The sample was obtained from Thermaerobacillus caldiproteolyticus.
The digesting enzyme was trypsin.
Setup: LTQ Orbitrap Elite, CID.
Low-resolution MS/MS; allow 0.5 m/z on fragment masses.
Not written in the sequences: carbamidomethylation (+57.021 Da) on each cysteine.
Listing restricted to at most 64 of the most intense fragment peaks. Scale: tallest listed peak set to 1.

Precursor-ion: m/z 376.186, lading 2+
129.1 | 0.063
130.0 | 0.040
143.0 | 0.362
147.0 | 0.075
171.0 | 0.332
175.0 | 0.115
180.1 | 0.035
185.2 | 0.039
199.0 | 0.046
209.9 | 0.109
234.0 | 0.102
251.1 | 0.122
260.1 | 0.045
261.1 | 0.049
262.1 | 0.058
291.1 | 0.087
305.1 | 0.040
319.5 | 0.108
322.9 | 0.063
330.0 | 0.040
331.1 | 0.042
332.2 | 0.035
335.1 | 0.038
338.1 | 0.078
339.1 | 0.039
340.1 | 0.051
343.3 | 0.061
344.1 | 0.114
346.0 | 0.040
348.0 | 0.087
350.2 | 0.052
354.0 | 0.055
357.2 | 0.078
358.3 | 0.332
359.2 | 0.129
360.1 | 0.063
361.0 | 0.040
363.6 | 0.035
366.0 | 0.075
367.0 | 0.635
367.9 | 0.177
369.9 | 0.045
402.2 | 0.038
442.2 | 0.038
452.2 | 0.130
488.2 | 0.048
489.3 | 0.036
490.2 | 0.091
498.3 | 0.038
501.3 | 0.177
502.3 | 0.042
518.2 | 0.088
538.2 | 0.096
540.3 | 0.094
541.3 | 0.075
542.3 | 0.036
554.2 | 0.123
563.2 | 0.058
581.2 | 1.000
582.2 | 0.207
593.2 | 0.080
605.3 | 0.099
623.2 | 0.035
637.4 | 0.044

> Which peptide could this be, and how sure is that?
GLEM[Oxidation]ASK (confidence 99%)

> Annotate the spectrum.
y(5) = 581.2, prec-H2O++ = 367.0, a(2) = 143.0, b(2) = 171.0, y(5) iso1 = 582.2, y(4) = 452.2, y(2) = 234.0, b(6) = 605.3, a(5) = 490.2, b(5) = 518.2, y(5)++ = 291.1, y(1) = 147.0, y(5)-H2O = 563.2, y(3) = 305.1

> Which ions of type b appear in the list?
b2, b5 and b6.

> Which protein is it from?
Flagellin (HNR31_001396, A0A7W0BXJ9), residues 58 to 64.

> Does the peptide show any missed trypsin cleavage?
Missed cleavages: none.

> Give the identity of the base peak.
m/z 581.2 is due to y(5), that is, the last 5 residues (EMASK), charge 1+.